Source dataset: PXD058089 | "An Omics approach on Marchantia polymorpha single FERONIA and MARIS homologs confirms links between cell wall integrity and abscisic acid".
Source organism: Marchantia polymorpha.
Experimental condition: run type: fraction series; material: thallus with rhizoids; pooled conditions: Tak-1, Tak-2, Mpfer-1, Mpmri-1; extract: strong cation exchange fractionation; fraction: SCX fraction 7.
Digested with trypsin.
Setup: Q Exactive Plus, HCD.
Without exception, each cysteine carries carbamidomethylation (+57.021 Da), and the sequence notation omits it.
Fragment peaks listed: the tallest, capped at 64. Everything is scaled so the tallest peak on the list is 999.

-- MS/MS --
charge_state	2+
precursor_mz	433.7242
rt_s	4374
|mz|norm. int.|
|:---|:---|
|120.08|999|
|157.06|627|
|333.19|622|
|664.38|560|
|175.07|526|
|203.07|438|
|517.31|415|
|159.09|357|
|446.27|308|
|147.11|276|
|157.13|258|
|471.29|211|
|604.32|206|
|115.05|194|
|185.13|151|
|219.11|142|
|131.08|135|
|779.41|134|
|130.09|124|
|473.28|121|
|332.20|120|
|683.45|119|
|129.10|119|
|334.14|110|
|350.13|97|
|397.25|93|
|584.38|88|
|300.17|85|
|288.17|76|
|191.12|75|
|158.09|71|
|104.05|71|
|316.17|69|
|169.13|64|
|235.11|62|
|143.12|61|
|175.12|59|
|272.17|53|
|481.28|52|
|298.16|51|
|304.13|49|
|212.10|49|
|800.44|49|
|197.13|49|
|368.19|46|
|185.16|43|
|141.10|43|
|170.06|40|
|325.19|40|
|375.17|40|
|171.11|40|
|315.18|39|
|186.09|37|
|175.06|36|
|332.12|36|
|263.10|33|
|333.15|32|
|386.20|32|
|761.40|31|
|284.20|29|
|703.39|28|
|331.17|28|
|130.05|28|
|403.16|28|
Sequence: SDFALWK, confident, 98%
PTMs: none
Chemical formula: C42H59N9O11
Monoisotopic mass: 865.4334 Da
Precursor error: +0.5 ppm
Cleavages seen: 6 of 6
Residues whose order the peaks leave open: none
Matched peaks: 147.11: y(1) | 333.19: y(2) | 446.27: y(3) | 517.31: y(4) | 664.38: y(5) | 779.41: y(6) | 203.07: b(2) | 350.13: b(3) | 129.10: y(1)-H2O | 130.09: y(1)-NH3 | 315.18: y(2)-H2O | 316.17: y(2)-NH3 | 332.12: b(3)-H2O | 403.16: b(4)-H2O | 175.07: a(2) | 157.13: internal-AL-CO | 185.13: internal-AL | 191.12: internal-FA-CO | 219.11: internal-FA | 235.11: internal-DF-CO | 263.10: internal-DF | 272.17: internal-LW-CO | 300.17: internal-LW | 332.20: internal-FAL | 334.14: internal-DFA | 120.08: Imm-F | 159.09: Imm-W